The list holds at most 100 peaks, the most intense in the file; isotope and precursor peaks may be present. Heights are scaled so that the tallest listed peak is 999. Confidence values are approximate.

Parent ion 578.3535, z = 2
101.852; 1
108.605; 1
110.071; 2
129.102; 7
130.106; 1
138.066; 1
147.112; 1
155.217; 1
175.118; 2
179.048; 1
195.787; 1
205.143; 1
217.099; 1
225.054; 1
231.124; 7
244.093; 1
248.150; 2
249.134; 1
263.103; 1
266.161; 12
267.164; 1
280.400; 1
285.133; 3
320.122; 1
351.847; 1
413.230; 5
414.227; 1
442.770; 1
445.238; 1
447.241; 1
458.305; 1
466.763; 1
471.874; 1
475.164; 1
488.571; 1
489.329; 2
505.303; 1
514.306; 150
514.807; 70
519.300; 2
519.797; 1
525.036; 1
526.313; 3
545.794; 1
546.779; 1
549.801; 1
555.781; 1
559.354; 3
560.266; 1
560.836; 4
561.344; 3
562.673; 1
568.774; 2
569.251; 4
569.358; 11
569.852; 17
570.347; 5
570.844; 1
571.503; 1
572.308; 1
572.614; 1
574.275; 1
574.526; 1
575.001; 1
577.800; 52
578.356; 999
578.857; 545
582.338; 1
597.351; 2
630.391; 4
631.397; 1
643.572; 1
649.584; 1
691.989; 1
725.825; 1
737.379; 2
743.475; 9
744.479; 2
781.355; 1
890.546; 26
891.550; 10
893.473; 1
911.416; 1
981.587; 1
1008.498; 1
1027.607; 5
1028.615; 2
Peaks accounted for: y1 +R 175.118, y4 +GII 458.305, y5 +T 559.354, y6 +A 630.391, y7 +L 743.475, y8 +F 890.546, y9 +H 1027.607, y9(2+) 514.306, b2 +KH 266.161, b3 +F 413.230, b4 +L 526.313, b5 +A 597.351, b9 981.587, y9-18(2+) 505.303, b2-18 248.150, b2-17 249.134, a5 569.358, precursor(2+) 578.356, int(HF) 285.133, immonium H 110.071, b2 iso1 267.164, y9(2+) iso1 514.807, precursor(2+) iso1 578.857, y6 iso1 631.397, y7 iso1 744.479, y8 iso1 891.550, y9 iso1 1028.615
Peptide call: KHFLATGIIR (very high)
Mods: none
Molecular formula: C54H90N16O12
Mass error: +0.0 ppm
Intensity explained: 93%
Bond coverage: 7 of 9
Observed mass: 1154.692 Da
Order taken from the database: G7-I9

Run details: Sample conditions: run type: standard. Frag. method: HCD. No biological sample was used; the peptides were synthesised.